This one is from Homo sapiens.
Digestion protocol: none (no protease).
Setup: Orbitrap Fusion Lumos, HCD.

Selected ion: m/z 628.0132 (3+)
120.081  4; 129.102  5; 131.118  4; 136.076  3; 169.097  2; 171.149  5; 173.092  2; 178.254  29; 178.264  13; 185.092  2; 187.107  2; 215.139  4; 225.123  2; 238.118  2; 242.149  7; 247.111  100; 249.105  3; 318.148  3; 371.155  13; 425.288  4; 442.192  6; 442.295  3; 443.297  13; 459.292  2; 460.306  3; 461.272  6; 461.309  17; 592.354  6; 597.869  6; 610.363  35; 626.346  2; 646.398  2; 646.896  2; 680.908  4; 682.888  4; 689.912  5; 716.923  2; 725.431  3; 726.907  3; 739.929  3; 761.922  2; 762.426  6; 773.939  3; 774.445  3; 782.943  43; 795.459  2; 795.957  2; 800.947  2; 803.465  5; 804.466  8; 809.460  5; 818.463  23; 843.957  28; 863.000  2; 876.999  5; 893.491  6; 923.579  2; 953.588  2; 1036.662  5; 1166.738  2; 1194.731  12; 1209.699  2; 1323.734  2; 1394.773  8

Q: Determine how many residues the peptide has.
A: Length: 19 residues.

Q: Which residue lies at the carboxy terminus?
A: Methionine, M.

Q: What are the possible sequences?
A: LQGGAKRVIISAPSADAPM, high

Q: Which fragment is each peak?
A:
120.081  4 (?); 129.102  5 (?); 131.118  4 (?); 136.076  3 (?); 169.097  2 (AP internal); 171.149  5 (?); 173.092  2 (?); 178.254  29 (?); 178.264  13 (?); 185.092  2 (PS internal); 187.107  2 (?); 215.139  4 (?); 225.123  2 (b2-NH3+); 238.118  2 (?); 242.149  7 (b2+); 247.111  100 (y2+); 249.105  3 (?); 318.148  3 (y3+); 371.155  13 (PSAD internal); 425.288  4 (?); 442.192  6 (PSADA internal); 442.295  3 (?); 443.297  13 (?); 459.292  2 (?); 460.306  3 (?); 461.272  6 (?); 461.309  17 (?); 592.354  6 (?); 597.869  6 (b12++); 610.363  35 (?); 626.346  2 (?); 646.398  2 (b13++); 646.896  2 (b13++ isotope); 680.908  4 (b14-H2O++); 682.888  4 (?); 689.912  5 (b14++); 716.923  2 (b15-NH3++); 725.431  3 (b15++); 726.907  3 (?); 739.929  3 (?); 761.922  2 (?); 762.426  6 (?); 773.939  3 (b16-H2O++); 774.445  3 (b16-H2O++ isotope); 782.943  43 (b16++); 795.459  2 (?); 795.957  2 (?); 800.947  2 (?); 803.465  5 (?); 804.466  8 (?); 809.460  5 (b17-H2O++); 818.463  23 (b17++); 843.957  28 (?); 863.000  2 (?); 876.999  5 (?); 893.491  6 (?); 923.579  2 (b9+); 953.588  2 (?); 1036.662  5 (b10+); 1166.738  2 (a12+); 1194.731  12 (b12+); 1209.699  2 (?); 1323.734  2 (?); 1394.773  8 (?)

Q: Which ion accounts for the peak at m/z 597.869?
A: The peak at m/z 597.869 is assigned to b12++, which represents the first 12 residues (LQGGAKRVIISA), charge 2+.